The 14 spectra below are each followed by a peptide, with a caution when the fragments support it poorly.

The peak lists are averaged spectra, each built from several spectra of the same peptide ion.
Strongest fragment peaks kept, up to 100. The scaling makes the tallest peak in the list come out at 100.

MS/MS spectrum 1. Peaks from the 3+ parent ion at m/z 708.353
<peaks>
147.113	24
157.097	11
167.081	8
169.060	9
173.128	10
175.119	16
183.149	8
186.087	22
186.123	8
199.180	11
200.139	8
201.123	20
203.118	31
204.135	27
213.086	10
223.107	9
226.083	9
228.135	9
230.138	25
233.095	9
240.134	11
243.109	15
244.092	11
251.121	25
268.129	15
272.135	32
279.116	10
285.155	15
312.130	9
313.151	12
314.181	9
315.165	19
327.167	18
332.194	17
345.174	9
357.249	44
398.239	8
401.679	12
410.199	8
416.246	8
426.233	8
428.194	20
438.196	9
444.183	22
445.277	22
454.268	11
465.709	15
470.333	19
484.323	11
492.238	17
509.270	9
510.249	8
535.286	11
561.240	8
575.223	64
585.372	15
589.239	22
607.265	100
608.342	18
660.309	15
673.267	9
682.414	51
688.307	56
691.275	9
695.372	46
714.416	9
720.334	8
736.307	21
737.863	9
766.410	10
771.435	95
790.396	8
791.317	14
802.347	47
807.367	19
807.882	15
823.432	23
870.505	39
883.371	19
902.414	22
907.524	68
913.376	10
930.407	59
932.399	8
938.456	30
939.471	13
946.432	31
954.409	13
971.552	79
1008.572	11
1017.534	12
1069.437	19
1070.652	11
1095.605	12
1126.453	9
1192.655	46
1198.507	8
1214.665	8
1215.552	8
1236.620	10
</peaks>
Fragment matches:
m/z 907.524: y8
m/z 575.223: b5
m/z 688.307: b6
m/z 682.414: y6
m/z 802.347: b7
m/z 1192.655: y11
m/z 357.249: y3
m/z 272.135: b2
m/z 147.113: y1
m/z 444.183: b4
m/z 470.333: y4
m/z 327.167: internal-TPQ
m/z 660.309: a6
m/z 401.679: b7 2+
m/z 1095.605: y10
m/z 454.268: y8 2+
m/z 1008.572: y9
m/z 766.410: y14-NH3 2+
m/z 913.376: b8-H2O
m/z 438.196: internal-PQPD
m/z 312.130: b3-NH3
m/z 1198.507: b11-H2O
Putative IDs: {"RN(deam)GDMLNQ(deam)PSTPQPDIPLK": "50%", "RN(deam)GDMLN(deam)QPSTPQPDIPLK": "45%"}
Too few site-determining ions to place the modification firmly.
Protein match: Uncharacterized protein YhhA (yhhA, P0ADX7)

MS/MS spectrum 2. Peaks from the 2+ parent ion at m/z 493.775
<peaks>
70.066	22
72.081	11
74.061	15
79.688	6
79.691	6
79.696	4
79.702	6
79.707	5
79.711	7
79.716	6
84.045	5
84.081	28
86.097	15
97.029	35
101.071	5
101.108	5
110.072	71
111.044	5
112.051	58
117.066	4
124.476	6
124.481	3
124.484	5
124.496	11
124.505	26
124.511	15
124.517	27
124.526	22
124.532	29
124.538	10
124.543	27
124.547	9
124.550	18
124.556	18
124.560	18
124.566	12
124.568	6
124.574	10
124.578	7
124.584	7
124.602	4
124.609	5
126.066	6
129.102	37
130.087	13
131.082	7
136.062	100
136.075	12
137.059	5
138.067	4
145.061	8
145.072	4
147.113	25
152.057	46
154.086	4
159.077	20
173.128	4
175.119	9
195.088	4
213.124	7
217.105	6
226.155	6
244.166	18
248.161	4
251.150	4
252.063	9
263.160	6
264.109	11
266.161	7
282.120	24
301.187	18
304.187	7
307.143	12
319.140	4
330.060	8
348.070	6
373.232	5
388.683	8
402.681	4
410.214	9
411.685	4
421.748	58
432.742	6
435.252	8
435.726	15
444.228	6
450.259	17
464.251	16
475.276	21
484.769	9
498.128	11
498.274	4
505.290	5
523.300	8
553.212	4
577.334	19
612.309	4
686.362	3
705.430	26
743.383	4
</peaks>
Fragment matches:
m/z 110.072: immonium H
m/z 421.748: y7 2+
m/z 129.102: y1-H2O
m/z 84.081: immonium K-NH3
m/z 705.430: y6
m/z 147.113: y1
m/z 282.120: b3
m/z 70.066: immonium P
m/z 577.334: y5
m/z 301.187: y3
m/z 244.166: y2
m/z 450.259: y8 2+
m/z 464.251: y4
m/z 86.097: immonium L/I
m/z 130.087: y1-NH3
m/z 136.075: immonium Y
m/z 264.109: b3-H2O
m/z 410.214: b4
m/z 484.769: precursor-H2O 2+
m/z 145.061: b2
m/z 523.300: b5
m/z 226.155: y2-H2O
m/z 505.290: b5-H2O
m/z 101.108: immonium K
m/z 117.066: a2
m/z 743.383: b7
m/z 686.362: b6
Putative IDs: {"SGHKIYGPK": "99%"}
Calculated monoisotopic mass: 985.5345 Da; Protein match: Cysteine desulfurase IscS (iscS, P0A6B7)

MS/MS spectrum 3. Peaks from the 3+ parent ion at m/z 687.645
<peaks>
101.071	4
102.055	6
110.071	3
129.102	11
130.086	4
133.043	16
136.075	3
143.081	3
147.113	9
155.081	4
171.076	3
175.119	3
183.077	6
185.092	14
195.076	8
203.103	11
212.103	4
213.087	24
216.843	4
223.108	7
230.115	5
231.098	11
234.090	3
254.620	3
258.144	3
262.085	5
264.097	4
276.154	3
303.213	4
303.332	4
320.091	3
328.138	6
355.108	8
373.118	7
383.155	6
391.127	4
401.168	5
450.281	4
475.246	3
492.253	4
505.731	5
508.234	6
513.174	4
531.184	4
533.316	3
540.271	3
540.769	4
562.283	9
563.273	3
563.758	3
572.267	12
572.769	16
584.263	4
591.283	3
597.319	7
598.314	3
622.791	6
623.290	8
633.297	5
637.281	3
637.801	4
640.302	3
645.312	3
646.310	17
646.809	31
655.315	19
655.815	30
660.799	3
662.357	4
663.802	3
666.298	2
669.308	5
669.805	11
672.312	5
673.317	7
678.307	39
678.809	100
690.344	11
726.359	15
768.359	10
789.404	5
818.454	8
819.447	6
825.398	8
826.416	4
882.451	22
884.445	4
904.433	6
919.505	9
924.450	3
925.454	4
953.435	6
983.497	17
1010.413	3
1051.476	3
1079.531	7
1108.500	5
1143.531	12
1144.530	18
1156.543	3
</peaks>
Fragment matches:
m/z 690.344: y6
m/z 129.102: y1-H2O
m/z 768.359: b6
m/z 562.283: y5
m/z 147.113: y1
m/z 673.317: y6-NH3
m/z 102.055: immonium E
m/z 904.433: y8
m/z 328.138: b5 2+
m/z 508.234: b4
m/z 953.435: b8
m/z 1108.500: y10
m/z 789.404: y7
m/z 505.731: b9 2+
m/z 101.071: immonium Q
m/z 130.086: y1-NH3
m/z 254.620: b4 2+
m/z 475.246: y4
m/z 276.154: y2
m/z 1051.476: y9
m/z 258.144: y2-H2O
Putative IDs: {"RFGM(ox)M(ox)LGQGM(ox)DVQSAQEK": "90%"}
Calculated monoisotopic mass: 2059.9125 Da; Protein match: Glycerol-3-phosphate dehydrogenase [NAD(P)+] (gpsA, P0A6S7)

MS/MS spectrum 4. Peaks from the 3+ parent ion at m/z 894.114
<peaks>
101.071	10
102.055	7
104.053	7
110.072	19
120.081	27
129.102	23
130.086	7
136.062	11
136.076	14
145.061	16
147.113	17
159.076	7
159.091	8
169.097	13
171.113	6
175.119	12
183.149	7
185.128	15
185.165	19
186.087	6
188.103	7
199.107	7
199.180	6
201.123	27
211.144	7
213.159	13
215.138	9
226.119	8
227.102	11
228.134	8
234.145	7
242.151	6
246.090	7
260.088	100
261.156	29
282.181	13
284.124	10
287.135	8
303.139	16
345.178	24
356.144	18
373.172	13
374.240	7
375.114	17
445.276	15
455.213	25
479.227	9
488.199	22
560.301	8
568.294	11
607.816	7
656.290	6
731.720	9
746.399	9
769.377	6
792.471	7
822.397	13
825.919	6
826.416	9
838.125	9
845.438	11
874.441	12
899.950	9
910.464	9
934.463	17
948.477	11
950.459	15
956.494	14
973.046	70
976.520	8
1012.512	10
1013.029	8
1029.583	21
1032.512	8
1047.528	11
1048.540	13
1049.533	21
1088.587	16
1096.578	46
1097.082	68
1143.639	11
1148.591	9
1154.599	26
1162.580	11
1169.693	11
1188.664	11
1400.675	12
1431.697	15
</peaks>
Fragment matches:
m/z 260.088: b3
m/z 1097.082: y20 2+
m/z 120.081: immonium F
m/z 1154.599: y21 2+
m/z 345.178: a4
m/z 129.102: y1-H2O
m/z 488.199: b5
m/z 110.072: immonium H
m/z 147.113: y1
m/z 145.061: b2
m/z 1088.587: y20-NH3 2+
m/z 445.276: internal-AIIF
m/z 956.494: y17 2+
m/z 1048.540: y10
m/z 373.172: b4
m/z 282.181: internal-PAI
m/z 284.124: internal-DPA
m/z 899.950: y16 2+
m/z 826.416: y15 2+
m/z 1148.591: b11-H2O
m/z 1013.029: y18 2+
m/z 104.053: immonium M
m/z 374.240: internal-IIF
m/z 130.086: y1-NH3
m/z 656.290: b7
m/z 769.377: b8
Putative IDs: {"SGDIDPAIIFHLHDTLGMSVDAIN(deam)K": "90%"}
Calculated monoisotopic mass: 2679.3214 Da; Protein match: Acetate kinase (ackA, P0A6A3)

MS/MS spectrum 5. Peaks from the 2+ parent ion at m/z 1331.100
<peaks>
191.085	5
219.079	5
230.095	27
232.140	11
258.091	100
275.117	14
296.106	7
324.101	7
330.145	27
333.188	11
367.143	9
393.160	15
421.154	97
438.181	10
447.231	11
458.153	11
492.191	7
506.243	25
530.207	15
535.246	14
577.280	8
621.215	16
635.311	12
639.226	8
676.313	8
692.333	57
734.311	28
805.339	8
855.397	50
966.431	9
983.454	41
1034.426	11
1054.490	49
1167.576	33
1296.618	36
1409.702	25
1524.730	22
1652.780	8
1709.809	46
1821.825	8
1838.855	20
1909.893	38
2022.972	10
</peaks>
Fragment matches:
m/z 258.091: internal-PC(cam)
m/z 421.154: internal-PC(cam)Y
m/z 692.333: y7
m/z 855.397: y8
m/z 1054.490: y10
m/z 1709.809: y16
m/z 983.454: y9
m/z 1909.893: y18
m/z 1296.618: y12
m/z 1167.576: y11
m/z 734.311: internal-PC(cam)YIAE
m/z 230.095: internal-PC(cam)-CO
m/z 1409.702: y13
m/z 1524.730: y14
m/z 1838.855: y17
m/z 621.215: b5-H2O
m/z 635.311: y6
m/z 458.153: b4-H2O
m/z 232.140: y2
m/z 447.231: y4
m/z 333.188: y3
m/z 2022.972: y19
m/z 966.431: y9-NH3
m/z 639.226: b5
m/z 805.339: b7-H2O
m/z 1821.825: y17-NH3
m/z 1652.780: y15
m/z 296.106: internal-C(cam)Y-CO
m/z 324.101: internal-C(cam)Y
m/z 219.079: b2
m/z 191.085: a2
Putative IDs: {"SMPC(cam)YIAEGQDIELAQYGTSNTGR": "99%"}
Calculated monoisotopic mass: 2660.1847 Da; Protein match: Glutamate--cysteine ligase (gshA, P0A6W9)

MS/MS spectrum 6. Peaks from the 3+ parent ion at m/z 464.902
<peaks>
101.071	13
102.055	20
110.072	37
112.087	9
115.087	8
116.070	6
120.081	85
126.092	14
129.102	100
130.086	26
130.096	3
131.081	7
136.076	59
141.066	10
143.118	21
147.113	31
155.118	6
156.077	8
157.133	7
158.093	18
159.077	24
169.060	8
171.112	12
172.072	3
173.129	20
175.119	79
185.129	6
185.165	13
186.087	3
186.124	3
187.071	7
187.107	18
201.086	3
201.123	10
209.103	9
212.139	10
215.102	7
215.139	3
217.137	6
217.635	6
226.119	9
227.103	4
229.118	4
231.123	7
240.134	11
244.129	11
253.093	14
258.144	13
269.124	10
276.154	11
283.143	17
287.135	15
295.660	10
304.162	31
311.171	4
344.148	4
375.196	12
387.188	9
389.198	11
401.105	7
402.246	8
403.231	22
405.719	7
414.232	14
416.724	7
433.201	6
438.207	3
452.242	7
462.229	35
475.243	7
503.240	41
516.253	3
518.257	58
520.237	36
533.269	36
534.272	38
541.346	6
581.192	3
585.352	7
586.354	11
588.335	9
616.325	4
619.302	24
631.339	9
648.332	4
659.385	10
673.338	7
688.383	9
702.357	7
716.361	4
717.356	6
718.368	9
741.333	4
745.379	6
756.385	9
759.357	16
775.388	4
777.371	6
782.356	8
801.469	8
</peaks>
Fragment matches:
m/z 175.119: y1
m/z 503.240: b4
m/z 520.237: y4
m/z 304.162: y2
m/z 619.302: y5
m/z 102.055: immonium E
m/z 158.093: y1-NH3
m/z 759.357: y7-H2O
m/z 287.135: y2-NH3
m/z 258.144: internal-GTV
m/z 389.198: b3
m/z 240.134: internal-GTV-H2O
m/z 756.385: b7-H2O
m/z 112.087: immonium R-NH3
m/z 588.335: a5
m/z 673.338: b6
m/z 475.243: a4
m/z 777.371: y7
m/z 433.201: y3
m/z 616.325: b5
Putative IDs: {"RTMNLGTVSEER": "99%"}
Calculated monoisotopic mass: 1391.6827 Da; Protein match: Aerobic respiration control protein ArcA (arcA, P0A9Q1)

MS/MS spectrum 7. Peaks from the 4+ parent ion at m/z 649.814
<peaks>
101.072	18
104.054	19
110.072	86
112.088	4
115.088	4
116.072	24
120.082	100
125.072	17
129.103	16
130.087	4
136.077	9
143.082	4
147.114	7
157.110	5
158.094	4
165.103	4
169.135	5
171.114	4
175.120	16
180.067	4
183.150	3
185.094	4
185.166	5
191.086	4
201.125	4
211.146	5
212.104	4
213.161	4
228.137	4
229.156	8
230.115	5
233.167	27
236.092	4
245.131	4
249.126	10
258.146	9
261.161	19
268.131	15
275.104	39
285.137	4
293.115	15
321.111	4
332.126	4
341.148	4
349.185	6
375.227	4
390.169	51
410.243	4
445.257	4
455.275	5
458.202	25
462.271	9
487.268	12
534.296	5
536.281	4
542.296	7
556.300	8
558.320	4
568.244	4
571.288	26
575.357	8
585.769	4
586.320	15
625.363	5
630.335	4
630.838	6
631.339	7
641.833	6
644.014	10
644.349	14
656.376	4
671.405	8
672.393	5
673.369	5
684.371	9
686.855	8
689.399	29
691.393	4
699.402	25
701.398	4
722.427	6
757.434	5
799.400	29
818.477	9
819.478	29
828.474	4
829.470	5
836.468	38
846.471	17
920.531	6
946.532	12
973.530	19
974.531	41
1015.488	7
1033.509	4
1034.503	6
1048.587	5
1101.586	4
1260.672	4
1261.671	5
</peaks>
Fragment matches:
m/z 120.082: immonium F
m/z 110.072: immonium H
m/z 974.531: y9-NH3
m/z 819.478: y7
m/z 799.400: b7
m/z 571.288: b5
m/z 458.202: b4
m/z 104.054: immonium M
m/z 129.103: y1-H2O
m/z 258.146: y2-H2O
m/z 684.371: b6
m/z 1015.488: b9-H2O
m/z 631.339: y12 2+ iso1
m/z 147.114: y1
m/z 630.838: y12 2+
m/z 920.531: y8
m/z 722.427: y6
m/z 673.369: internal-PPHIVE
m/z 1048.587: y10
m/z 1261.671: y12 iso1
m/z 230.115: internal-GAT
m/z 375.227: y3
m/z 1260.672: y12
m/z 112.088: immonium R-NH3
m/z 1033.509: b9
m/z 341.148: internal-PDGA
m/z 656.376: a6
m/z 410.243: y7 2+
m/z 212.104: internal-GAT-H2O
m/z 130.087: y1-NH3
m/z 445.257: internal-PPHI
Putative IDs: {"RGEDIIDFSMGN(deam)PDGATPPHIVEK": "99%"}
Calculated monoisotopic mass: 2595.2275 Da; Protein match: Glutamate-pyruvate aminotransferase AlaC (alaC, P77434)

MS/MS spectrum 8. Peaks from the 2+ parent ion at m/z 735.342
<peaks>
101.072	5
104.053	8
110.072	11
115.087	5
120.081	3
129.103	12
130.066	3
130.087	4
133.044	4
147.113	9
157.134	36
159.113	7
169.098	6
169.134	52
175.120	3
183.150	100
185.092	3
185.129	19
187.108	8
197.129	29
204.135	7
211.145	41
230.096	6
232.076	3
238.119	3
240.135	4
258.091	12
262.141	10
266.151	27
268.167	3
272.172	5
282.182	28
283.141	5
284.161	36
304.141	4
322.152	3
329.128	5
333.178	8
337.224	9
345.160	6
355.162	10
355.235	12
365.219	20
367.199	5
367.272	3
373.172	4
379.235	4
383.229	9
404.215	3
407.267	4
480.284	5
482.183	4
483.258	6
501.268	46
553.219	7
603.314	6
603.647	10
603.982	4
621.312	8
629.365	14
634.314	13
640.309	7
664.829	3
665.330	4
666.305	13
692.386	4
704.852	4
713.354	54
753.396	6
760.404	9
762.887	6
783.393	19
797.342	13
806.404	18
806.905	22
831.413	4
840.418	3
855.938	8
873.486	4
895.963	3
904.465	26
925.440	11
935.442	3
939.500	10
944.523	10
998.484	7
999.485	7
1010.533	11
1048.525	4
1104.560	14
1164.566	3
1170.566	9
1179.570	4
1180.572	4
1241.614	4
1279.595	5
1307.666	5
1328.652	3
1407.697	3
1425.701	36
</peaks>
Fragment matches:
m/z 634.314: y11 2+
m/z 129.103: y1-H2O
m/z 1010.533: y9
m/z 939.500: y8
m/z 147.113: y1
m/z 1170.566: y10
m/z 187.108: y2-NH3
m/z 640.309: y5
m/z 204.135: y2
m/z 753.396: y6
m/z 367.199: y3
m/z 480.284: y4
m/z 130.087: y1-NH3
m/z 133.044: immonium C(cam)
Putative IDs: {"SDPC(cam)ASVLC(cam)LYGK": "90%"}
Calculated monoisotopic mass: 1468.6690 Da

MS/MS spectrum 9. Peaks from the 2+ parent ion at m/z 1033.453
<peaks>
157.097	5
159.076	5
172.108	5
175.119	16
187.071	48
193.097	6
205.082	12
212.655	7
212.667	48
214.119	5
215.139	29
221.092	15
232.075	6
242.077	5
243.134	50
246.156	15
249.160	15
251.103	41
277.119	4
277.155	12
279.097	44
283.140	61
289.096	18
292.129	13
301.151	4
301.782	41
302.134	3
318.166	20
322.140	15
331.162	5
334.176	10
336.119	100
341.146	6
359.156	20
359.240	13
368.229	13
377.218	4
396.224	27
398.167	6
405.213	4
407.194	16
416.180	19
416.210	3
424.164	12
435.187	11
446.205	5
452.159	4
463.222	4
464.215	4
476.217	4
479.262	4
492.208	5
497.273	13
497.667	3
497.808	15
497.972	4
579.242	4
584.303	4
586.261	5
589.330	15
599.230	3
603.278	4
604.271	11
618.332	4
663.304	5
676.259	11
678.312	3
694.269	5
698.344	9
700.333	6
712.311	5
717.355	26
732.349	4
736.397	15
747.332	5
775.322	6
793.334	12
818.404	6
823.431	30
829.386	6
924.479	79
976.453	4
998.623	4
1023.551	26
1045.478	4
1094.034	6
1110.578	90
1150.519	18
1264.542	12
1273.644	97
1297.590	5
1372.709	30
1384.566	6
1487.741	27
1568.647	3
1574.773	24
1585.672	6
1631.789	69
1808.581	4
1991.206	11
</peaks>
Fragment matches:
m/z 187.071: y2-H2O
m/z 717.355: b7
m/z 318.166: y3
m/z 1150.519: b11
m/z 322.140: b3
m/z 205.082: y2
m/z 604.271: b6
m/z 1585.672: b15
m/z 818.404: b8
m/z 700.333: b7-NH3
m/z 159.076: b2
m/z 1297.590: b12
m/z 586.261: b6-H2O
m/z 476.217: b5
m/z 463.222: y4-H2O
m/z 1568.647: b15-NH3
Putative IDs: {"SAYPGQITSNMFC(cam)AGYLEG": "90%"}
Calculated monoisotopic mass: 2064.8921 Da

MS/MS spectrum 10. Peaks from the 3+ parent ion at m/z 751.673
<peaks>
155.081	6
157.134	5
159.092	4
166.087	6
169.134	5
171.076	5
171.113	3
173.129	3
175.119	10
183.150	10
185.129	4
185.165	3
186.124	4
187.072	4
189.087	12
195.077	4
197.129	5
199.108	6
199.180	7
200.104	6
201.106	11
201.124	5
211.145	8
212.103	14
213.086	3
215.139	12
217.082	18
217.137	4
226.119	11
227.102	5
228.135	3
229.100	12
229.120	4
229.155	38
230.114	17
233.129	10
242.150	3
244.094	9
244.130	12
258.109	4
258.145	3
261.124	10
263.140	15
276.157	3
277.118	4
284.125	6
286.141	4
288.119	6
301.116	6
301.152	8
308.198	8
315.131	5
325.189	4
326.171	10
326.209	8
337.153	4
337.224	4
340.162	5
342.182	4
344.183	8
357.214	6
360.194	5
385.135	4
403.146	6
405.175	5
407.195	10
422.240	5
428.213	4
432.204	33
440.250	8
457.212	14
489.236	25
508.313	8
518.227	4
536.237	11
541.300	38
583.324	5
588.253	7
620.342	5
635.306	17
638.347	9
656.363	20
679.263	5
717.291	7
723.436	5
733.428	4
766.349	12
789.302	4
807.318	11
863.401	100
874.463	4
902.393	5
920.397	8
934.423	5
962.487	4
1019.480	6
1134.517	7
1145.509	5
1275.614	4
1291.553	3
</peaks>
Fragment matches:
m/z 863.401: y7
m/z 432.204: y7 2+
m/z 217.082: b2
m/z 635.306: y5
m/z 457.212: internal-PMVE
m/z 189.087: a2
m/z 766.349: y6
m/z 536.237: y4
m/z 807.318: b7
m/z 407.195: y3
m/z 920.397: b8
m/z 1134.517: y10
m/z 588.253: internal-PMVEM
m/z 717.291: internal-PMVEME
m/z 1019.480: y9
m/z 288.119: b3
m/z 301.116: internal-QDG
m/z 403.146: b4
m/z 902.393: b8-H2O
m/z 679.263: b6
m/z 405.175: internal-FEQ
m/z 315.131: internal-AQD
m/z 518.227: y4-H2O
m/z 789.302: b7-H2O
m/z 428.213: internal-LAQD
m/z 385.135: b4-H2O
m/z 276.157: y2
m/z 1291.553: b12
m/z 258.145: y2-H2O
Putative IDs: {"SEADFEQLAQDGVPMVEMEK": "99%"}
Calculated monoisotopic mass: 2251.9977 Da; Protein match: Tyrosine--tRNA ligase (tyrS, P0AGJ9)

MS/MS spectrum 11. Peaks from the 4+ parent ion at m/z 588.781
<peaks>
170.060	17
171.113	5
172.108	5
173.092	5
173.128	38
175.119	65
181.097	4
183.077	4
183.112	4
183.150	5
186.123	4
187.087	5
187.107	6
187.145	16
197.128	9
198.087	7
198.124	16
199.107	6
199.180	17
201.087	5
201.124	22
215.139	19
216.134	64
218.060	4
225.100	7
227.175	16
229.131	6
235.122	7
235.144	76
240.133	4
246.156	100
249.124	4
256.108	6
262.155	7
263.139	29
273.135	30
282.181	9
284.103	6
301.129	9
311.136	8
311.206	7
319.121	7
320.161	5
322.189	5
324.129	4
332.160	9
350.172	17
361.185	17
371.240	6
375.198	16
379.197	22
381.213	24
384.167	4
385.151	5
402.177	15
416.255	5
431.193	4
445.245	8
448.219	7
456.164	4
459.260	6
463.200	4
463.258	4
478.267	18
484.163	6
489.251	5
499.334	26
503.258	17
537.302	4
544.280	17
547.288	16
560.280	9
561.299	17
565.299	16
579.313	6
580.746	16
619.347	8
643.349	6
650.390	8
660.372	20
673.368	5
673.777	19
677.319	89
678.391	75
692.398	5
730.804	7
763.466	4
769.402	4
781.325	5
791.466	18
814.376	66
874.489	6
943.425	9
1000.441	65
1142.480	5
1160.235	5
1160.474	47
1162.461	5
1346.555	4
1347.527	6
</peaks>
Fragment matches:
m/z 246.156: y2
m/z 677.319: y6
m/z 235.144: internal-YV-CO
m/z 814.376: y7
m/z 1000.441: y9
m/z 175.119: y1
m/z 216.134: b2
m/z 1160.474: y10
m/z 173.128: internal-SL-CO
m/z 273.135: internal-NW-CO
m/z 263.139: internal-YV
m/z 379.197: b3
m/z 201.124: internal-SL
m/z 660.372: b6-H2O
m/z 215.139: internal-LT
m/z 673.777: y11 2+
m/z 478.267: b4
m/z 791.466: b7
m/z 199.180: internal-LL-CO
m/z 361.185: b3-H2O
m/z 350.172: internal-YVS
m/z 503.258: y4
m/z 565.299: b5
m/z 227.175: internal-LL
m/z 375.198: y3
m/z 198.124: b2-H2O
m/z 580.746: y10 2+
m/z 547.288: b5-H2O
m/z 187.145: internal-LT-CO
m/z 402.177: internal-TNW
m/z 332.160: internal-YVS-H2O
m/z 197.128: internal-LT-H2O
m/z 943.425: y8
m/z 301.129: internal-NW
m/z 225.100: internal-HS
m/z 730.804: y12 2+
m/z 229.131: y2-NH3
m/z 484.163: internal-C(cam)GEH
m/z 199.107: b2-NH3
m/z 187.107: internal-VS
m/z 201.087: internal-EA
m/z 781.325: y13 2+
m/z 173.092: internal-EA-CO
m/z 218.060: internal-C(cam)G
m/z 1346.555: y11
m/z 537.302: a5
m/z 181.097: b3-H2O 2+
m/z 384.167: internal-TNW-H2O
m/z 324.129: internal-GEH
m/z 763.466: a7
m/z 463.258: internal-YVSL
m/z 183.077: internal-EA-H2O
m/z 183.112: internal-SL-H2O
Putative IDs: {"SKYVSLLTNWC(cam)GEHSSQEAR": "99%"}
Calculated monoisotopic mass: 2351.0964 Da; Protein match: Peptidyl-lysine N-acetyltransferase PatZ (patZ, P76594)

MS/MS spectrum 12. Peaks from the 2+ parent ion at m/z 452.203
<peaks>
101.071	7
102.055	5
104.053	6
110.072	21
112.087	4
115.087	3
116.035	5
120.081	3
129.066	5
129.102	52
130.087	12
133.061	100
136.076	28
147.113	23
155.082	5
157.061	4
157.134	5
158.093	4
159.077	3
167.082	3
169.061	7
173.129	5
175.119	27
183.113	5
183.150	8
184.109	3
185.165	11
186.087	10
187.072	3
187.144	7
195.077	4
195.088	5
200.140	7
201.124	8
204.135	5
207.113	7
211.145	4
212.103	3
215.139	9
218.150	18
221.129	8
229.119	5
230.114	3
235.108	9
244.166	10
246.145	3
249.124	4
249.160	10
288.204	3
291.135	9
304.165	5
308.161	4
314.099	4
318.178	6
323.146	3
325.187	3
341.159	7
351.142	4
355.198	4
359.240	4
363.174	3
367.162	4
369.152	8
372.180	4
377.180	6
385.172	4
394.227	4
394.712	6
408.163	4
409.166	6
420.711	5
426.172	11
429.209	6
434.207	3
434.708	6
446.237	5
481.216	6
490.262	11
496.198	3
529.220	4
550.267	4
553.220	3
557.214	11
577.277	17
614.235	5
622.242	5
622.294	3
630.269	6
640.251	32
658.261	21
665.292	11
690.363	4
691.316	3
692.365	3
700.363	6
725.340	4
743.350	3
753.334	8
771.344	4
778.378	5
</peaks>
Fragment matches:
m/z 133.061: y1
m/z 640.251: b7-H2O
m/z 658.261: b7
m/z 110.072: immonium H
m/z 557.214: b6
m/z 426.172: b5
m/z 753.334: b8-H2O
m/z 369.152: b4
m/z 341.159: a4
m/z 104.053: immonium M
m/z 630.269: a7
m/z 229.119: y2-NH3
m/z 116.035: y1-NH3
m/z 771.344: b8
m/z 351.142: b4-H2O
m/z 529.220: a6
m/z 408.163: b5-H2O
m/z 743.350: a8
m/z 246.145: y2
Putative IDs: {"SGSHGMTLN": "99%"}
Calculated monoisotopic mass: 902.3916 Da; Protein match: Glucose-1-phosphate adenylyltransferase (glgC, P0A6V1)

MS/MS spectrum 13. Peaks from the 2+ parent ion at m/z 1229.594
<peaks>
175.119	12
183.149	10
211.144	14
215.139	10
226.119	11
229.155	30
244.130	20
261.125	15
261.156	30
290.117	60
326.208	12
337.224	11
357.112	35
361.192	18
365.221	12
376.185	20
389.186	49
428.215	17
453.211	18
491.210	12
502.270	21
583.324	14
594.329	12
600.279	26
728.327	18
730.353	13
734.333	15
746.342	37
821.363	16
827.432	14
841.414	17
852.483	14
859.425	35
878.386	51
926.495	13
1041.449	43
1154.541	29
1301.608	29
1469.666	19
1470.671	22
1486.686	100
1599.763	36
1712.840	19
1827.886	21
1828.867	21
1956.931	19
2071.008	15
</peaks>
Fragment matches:
m/z 1486.686: y13
m/z 290.117: b3
m/z 878.386: y8
m/z 389.186: b4
m/z 1041.449: y9
m/z 746.342: b7
m/z 1599.763: y14
m/z 859.425: b8
m/z 261.156: y2
m/z 1154.541: y10
m/z 1301.608: y11
m/z 1470.671: y13-NH3 iso1
m/z 1827.886: y16
m/z 502.270: b5
m/z 1828.867: y16 iso1
m/z 244.130: y2-NH3
m/z 376.185: y3
m/z 1469.666: y13-NH3
m/z 1956.931: y17
m/z 1712.840: y15
m/z 361.192: a4
m/z 728.327: b7-H2O
m/z 841.414: b8-H2O
m/z 821.363: y7
m/z 734.333: y6
m/z 491.210: y4
Putative IDs: {"SAMVLEDLIGQFLYGSKDDDNK": "99%"}
Calculated monoisotopic mass: 2457.1734 Da

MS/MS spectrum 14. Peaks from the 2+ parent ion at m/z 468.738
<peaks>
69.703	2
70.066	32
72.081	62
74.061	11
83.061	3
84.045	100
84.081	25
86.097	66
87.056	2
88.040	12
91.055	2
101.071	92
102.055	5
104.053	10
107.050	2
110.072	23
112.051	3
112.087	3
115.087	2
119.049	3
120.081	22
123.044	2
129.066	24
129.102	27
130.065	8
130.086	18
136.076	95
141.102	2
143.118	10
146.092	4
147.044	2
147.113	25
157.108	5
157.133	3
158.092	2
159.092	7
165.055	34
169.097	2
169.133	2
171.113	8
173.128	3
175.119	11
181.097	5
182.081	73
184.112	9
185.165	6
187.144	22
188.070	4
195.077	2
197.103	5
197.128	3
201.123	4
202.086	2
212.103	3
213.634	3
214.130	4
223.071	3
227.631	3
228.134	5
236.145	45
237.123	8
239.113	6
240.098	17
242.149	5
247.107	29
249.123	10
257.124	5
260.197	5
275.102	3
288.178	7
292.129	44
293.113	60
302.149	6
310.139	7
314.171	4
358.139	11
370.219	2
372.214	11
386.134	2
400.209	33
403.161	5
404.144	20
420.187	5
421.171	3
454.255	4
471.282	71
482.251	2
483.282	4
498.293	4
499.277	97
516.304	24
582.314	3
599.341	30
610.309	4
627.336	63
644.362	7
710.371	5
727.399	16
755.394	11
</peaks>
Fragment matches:
m/z 84.045: immonium Q-NH3
m/z 499.277: b4
m/z 136.076: immonium Y
m/z 101.071: immonium Q
m/z 182.081: y1
m/z 471.282: a4
m/z 627.336: b5
m/z 72.081: immonium V
m/z 293.113: y2-NH3
m/z 292.129: y2-H2O
m/z 400.209: b3
m/z 599.341: a5
m/z 727.399: a6
m/z 755.394: b6
m/z 372.214: a3
m/z 159.092: immonium W
m/z 310.139: y2
m/z 420.187: y3-H2O
m/z 197.103: b2-NH3
m/z 314.171: b5 2+
m/z 214.130: b2
m/z 610.309: b5-NH3
m/z 421.171: y3-NH3
m/z 112.087: immonium R-NH3
m/z 482.251: b4-NH3
Putative IDs: {"RGWVQQY": "98%"}
Calculated monoisotopic mass: 935.4613 Da; Protein match: Uronate isomerase (uxaC, P0A8G3)

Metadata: This one is from Escherichia coli. Fragmented by HCD.